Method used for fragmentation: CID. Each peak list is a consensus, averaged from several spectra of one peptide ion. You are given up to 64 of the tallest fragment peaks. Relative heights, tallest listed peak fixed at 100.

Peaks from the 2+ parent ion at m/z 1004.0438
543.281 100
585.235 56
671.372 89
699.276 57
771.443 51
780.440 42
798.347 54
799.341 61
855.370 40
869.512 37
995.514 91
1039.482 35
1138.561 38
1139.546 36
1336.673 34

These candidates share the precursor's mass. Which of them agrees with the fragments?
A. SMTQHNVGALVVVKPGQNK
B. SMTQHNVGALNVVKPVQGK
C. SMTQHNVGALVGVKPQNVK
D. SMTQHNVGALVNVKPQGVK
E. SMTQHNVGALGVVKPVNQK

A (SMTQHNVGALVVVKPGQNK).

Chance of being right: 0.99
Interpreted peaks: y5+ = 543.281, y6+ = 671.372, y8+ = 869.512, y15++ = 780.440, b5+ = 585.235, b6+ = 699.276, b7+ = 798.347, b8+ = 855.370, b10+ = 1039.482, b11+ = 1138.561, b13+ = 1336.673, precursor-NH3++ = 995.514, b11+ isotope = 1139.546